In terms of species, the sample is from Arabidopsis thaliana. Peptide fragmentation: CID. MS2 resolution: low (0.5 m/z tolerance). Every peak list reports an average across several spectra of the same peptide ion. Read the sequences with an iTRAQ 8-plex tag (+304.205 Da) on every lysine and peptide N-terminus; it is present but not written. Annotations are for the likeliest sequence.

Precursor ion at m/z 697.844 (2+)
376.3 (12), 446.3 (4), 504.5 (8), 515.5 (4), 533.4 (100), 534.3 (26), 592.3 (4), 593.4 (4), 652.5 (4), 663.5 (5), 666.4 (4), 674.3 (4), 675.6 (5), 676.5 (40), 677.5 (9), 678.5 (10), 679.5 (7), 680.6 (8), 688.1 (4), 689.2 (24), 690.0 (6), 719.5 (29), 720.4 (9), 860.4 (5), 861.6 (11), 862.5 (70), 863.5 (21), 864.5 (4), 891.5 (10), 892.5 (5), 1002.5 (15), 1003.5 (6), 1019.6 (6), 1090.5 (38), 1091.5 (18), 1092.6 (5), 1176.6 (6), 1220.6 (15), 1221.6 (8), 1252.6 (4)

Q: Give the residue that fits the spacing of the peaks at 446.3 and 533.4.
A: Here the gap is 87.1, a match for serine (S) with its residue mass of 87.0.

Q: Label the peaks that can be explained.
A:
446.3,y4
533.4,y5
719.5,y7
891.5,y9
1019.6,y10
376.3,b1
504.5,b2
676.5,b4
862.5,b6
1220.6,b10
515.5,y5-18
1002.5,y10-17
689.2,parent-18^2
534.3,y5 M+1
677.5,b4 M+1
720.4,y7 M+1
863.5,b6 M+1
892.5,y9 M+1
1003.5,y10-17 M+1
1221.6,b10 M+1

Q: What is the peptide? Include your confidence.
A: AQGDADSGVDR
How sure: very high

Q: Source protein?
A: Small ribosomal subunit protein eS21z (RPS21B, Q9M337), residues 60 to 70 (other genes whose proteins hold it: 1).

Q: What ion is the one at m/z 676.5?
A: What appears at m/z 676.5 is b4, namely the first 4 residues (AQGD), charge 1+.

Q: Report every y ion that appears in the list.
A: y4, y5, y7, y9 and y10.